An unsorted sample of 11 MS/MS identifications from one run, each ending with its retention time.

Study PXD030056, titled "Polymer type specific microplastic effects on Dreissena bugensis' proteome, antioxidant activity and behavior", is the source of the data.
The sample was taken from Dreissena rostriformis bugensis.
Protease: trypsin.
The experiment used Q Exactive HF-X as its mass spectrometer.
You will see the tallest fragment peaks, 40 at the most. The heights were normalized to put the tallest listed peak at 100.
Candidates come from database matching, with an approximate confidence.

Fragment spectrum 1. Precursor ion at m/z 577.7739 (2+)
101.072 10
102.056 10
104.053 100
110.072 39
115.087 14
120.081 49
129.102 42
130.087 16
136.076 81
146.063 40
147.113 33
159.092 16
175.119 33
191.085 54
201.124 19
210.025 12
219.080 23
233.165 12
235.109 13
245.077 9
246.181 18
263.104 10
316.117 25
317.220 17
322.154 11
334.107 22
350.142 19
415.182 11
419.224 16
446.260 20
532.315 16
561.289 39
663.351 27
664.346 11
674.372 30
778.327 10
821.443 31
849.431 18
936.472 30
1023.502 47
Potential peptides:
1. MSDFIDEAVK	almost certain, 99%
Peak annotations: 102.06 imm E, 104.05 imm M, 120.08 imm F, 129.10 y1-H2O, 130.09 y1-NH3, 147.11 y1, 191.09 a2, 219.08 b2, 235.11 internal DF-CO, 245.08 internal DE, 246.18 y2, 263.10 internal DF, 316.12 internal DEA, 317.22 y3, 334.11 b3, 415.18 internal DEAV, 446.26 y4, 561.29 y5, 674.37 y6, 821.44 y7, 936.47 y8, 1023.50 y9
Eluted at 87.2 min

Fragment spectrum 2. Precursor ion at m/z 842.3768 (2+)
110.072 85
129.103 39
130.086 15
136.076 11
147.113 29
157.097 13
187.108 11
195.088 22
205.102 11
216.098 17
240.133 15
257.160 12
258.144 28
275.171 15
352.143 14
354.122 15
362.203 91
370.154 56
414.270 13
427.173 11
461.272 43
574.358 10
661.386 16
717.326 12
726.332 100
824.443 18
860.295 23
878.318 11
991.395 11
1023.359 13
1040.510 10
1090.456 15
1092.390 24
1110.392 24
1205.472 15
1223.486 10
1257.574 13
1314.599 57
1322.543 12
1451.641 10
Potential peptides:
1. TMHGGC(+57.02)SEYSIVSQK	almost certain, 99%
Peak annotations: 110.07 imm H, 129.10 y1-H2O, 130.09 y1-NH3, 136.08 imm Y, 147.11 y1, 187.11 internal VS, 195.09 internal HG, 205.10 a2, 216.10 internal SQ, 257.16 y2-H2O, 258.14 y2-NH3, 275.17 y2, 352.14 b3-H2O, 362.20 y3, 370.15 b3, 427.17 b4, 461.27 y4, 574.36 y5, 661.39 y6, 717.33 y13-H2O++, 726.33 y13++, 824.44 y7, 860.30 b8, 1023.36 b9, 1040.51 y9, 1092.39 b10-H2O, 1110.39 b10, 1205.47 b11-H2O, 1223.49 b11, 1257.57 y11, 1314.60 y12, 1322.54 b12, 1451.64 y13
Eluted at 49.2 min

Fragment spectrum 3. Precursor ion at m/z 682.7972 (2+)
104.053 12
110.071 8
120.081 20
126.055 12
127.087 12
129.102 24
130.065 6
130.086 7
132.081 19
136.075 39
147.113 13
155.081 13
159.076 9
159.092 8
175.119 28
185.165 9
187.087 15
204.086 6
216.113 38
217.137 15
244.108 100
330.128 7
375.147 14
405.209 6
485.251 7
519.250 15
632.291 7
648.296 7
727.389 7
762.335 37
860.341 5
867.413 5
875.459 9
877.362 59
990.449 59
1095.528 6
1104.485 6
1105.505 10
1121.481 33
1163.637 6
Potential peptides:
1. GWMLDNENTER	almost certain, 99%
Peak annotations: 104.05 imm M, 159.09 imm W, 175.12 y1, 216.11 a2, 244.11 b2, 375.15 b3, 405.21 y3, 519.25 y4, 648.30 y5, 762.34 y6, 860.34 y7-NH3, 877.36 y7, 990.45 y8, 1121.48 y9
Eluted at 78.1 min

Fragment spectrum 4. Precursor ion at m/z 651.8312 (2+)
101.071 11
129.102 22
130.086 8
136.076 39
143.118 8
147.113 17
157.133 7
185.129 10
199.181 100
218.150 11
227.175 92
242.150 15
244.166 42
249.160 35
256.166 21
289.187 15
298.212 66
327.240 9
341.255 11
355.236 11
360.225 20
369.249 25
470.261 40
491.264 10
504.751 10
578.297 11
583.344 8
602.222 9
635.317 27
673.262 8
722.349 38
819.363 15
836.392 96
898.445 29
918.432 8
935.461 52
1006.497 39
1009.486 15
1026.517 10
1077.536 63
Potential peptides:
1. IYQGEELPEPK	almost certain, 99%
Peak annotations: 101.07 imm Q, 129.10 y1-H2O, 130.09 y1-NH3, 136.08 imm Y, 147.11 y1, 244.17 y2, 249.16 a2, 470.26 y4, 504.75 y9-H2O++, 583.34 y5, 898.45 y8, 1009.49 y9-NH3, 1026.52 y9
Apparently also in the isolation window: LLAAVNSGSMAAAK (2+), giving 218.15 y2, 227.18 b2, 289.19 y3, 298.21 b3, 360.23 y4, 369.25 b4, 491.26 y5, 578.30 y6, 635.32 y7, 722.35 y8, 836.39 y9, 935.46 y10, 1006.50 y11, 1077.54 y12
Eluted at 66.1 min

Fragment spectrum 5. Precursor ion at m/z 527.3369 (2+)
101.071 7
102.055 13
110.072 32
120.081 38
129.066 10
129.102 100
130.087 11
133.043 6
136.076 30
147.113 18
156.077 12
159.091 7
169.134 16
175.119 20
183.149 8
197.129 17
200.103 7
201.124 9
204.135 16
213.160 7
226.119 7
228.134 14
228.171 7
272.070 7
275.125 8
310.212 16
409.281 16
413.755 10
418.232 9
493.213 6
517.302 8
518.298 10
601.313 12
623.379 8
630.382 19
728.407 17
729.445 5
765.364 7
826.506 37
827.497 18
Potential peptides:
1. KVPVLVVDGK	almost certain, 99%
Peak annotations: 129.10 y1-H2O, 130.09 y1-NH3, 147.11 y1, 204.14 y2, 228.17 b2, 310.21 b6-NH3++, 409.28 internal VPVL, 413.76 y8++, 418.23 y4, 517.30 y5, 623.38 internal PVLVVD, 630.38 y6, 729.45 y7, 826.51 y8
Eluted at 57.1 min

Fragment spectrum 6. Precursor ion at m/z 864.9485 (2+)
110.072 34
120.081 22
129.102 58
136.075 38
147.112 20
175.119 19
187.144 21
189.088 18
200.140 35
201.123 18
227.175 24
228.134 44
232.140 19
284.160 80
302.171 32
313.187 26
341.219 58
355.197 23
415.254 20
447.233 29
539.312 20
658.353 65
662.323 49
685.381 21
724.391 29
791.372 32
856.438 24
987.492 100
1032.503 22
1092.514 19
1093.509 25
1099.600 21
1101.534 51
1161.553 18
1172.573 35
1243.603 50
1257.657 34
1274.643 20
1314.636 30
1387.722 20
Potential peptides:
1. TSILAAANPVESQWNK	almost certain, 99%
Peak annotations: 129.10 y1-H2O, 147.11 y1, 189.09 b2, 201.12 internal SI, 227.18 internal IL, 284.16 b3-H2O, 302.17 b3, 415.25 b4, 447.23 y3, 539.31 b6-H2O, 662.32 y5, 724.39 b8-H2O, 791.37 y6, 856.44 precursor-NH3++, 987.49 y8, 1101.53 y9, 1172.57 y10, 1243.60 y11, 1314.64 y12
Eluted at 100.8 min

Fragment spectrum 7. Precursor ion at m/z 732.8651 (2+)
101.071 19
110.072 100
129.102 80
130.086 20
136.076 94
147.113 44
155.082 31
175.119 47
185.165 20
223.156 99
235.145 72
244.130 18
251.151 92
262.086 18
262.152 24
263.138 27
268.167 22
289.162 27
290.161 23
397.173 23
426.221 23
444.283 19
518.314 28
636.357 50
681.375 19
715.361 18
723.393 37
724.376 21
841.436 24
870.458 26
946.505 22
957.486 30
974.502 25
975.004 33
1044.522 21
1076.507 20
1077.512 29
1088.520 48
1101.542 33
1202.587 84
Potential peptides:
1. YVTGSSFSPLHGGR	almost certain, 99%
Peak annotations: 110.07 imm H, 136.08 imm Y, 175.12 y1, 223.16 internal LH-CO, 235.15 a2, 251.15 internal LH, 263.14 b2, 289.16 y3, 426.22 y4, 636.36 y6, 723.39 y7, 870.46 y8, 957.49 y9, 1044.52 y10, 1101.54 y11, 1202.59 y12
Eluted at 62.0 min

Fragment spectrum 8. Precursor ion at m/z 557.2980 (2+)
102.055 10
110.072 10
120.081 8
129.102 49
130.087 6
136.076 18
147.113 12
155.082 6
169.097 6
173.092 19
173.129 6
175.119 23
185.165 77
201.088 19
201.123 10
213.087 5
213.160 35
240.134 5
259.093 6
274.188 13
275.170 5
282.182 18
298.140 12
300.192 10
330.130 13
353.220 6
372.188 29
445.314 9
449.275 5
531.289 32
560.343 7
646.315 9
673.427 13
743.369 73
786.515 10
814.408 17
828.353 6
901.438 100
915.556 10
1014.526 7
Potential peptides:
1. VLSAPDQEVR	almost certain, 99%
Peak annotations: 102.06 imm E, 169.10 internal AP, 173.13 internal LS-CO, 175.12 y1, 185.17 a2, 201.12 internal LS, 213.09 internal PD, 213.16 b2, 274.19 y2, 282.18 b3-H2O, 300.19 b3, 353.22 b4-H2O, 372.19 y6++, 531.29 y4, 646.32 y5, 743.37 y6, 814.41 y7, 901.44 y8, 1014.53 y9
Eluted at 52.2 min

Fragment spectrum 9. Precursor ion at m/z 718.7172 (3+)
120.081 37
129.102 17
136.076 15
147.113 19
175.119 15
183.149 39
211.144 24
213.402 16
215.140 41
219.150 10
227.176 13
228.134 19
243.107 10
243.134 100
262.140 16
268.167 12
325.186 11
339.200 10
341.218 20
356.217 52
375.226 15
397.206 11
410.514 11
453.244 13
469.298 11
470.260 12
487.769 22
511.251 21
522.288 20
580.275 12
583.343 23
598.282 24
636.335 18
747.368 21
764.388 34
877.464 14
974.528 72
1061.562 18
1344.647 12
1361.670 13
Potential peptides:
1. IELLNPLGENSPIQNFLDK	almost certain, 99%
Peak annotations: 120.08 imm F, 129.10 y1-H2O, 147.11 y1, 183.15 internal PL-CO, 211.14 internal PL, 215.14 a2, 227.18 internal LL, 228.13 internal LN, 243.11 internal QN, 243.13 b2, 262.14 y2, 268.17 internal PLG, 325.19 internal LNP, 339.20 internal PIQ, 341.22 internal LLN, 356.22 b3, 375.23 y3, 397.21 internal PLGE, 453.24 internal PIQN, 469.30 b4, 470.26 internal ELLN, 487.77 y8++, 511.25 internal PLGEN, 522.29 y4, 583.34 b5, 598.28 internal PLGENS, 636.34 y5, 747.37 y6-NH3, 764.39 y6, 974.53 y8, 1061.56 y9, 1344.65 y12-NH3, 1361.67 y12
Eluted at 165.1 min

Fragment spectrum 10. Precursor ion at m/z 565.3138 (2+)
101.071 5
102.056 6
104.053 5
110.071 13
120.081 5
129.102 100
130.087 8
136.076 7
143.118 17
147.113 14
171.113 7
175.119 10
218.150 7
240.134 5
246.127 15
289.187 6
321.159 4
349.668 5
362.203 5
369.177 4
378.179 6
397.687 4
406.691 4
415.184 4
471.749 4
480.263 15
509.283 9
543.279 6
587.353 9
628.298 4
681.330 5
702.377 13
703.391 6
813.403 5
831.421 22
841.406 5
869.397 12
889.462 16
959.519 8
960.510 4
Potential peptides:
1. GLKEDGIQAAK	almost certain, 99%
Peak annotations: 101.07 imm Q, 102.06 imm E, 129.10 y1-H2O, 130.09 y1-NH3, 143.12 a2, 147.11 y1, 171.11 b2, 218.15 y2, 289.19 y3, 415.18 internal EDGI, 471.75 y9-NH3++, 480.26 y9++, 543.28 b5, 587.35 y6, 702.38 y7, 813.40 y8-H2O, 831.42 y8, 959.52 y9
Eluted at 34.8 min

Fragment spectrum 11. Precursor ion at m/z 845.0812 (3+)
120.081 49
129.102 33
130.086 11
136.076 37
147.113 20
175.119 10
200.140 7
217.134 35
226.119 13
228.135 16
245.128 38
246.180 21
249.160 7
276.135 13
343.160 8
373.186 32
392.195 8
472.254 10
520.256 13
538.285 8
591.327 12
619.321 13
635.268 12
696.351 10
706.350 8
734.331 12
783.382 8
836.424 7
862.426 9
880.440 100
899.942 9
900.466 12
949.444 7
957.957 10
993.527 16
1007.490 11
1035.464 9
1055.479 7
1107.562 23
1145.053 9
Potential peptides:
1. FPFQVSFSDENKNLPSGTYEVK	almost certain, 99%
Peak annotations: 120.08 imm F, 129.10 y1-H2O, 130.09 y1-NH3, 136.08 imm Y, 147.11 y1, 200.14 internal QV-CO, 217.13 a2, 228.14 internal QV, 245.13 b2, 246.18 y2, 276.14 internal FQ, 343.16 internal PSGT, 373.19 internal PFQ, 392.20 b3, 472.25 internal PFQV, 520.26 b4, 538.29 y4, 591.33 a5, 619.32 b5, 635.27 internal PSGTYE, 696.35 y6, 706.35 b6, 783.38 y7, 862.43 y8-H2O, 880.44 y8, 949.44 y17-NH3++, 957.96 y17++, 993.53 y9, 1007.49 y18++, 1055.48 b9, 1107.56 y10, 1145.05 y20++
Eluted at 112.3 min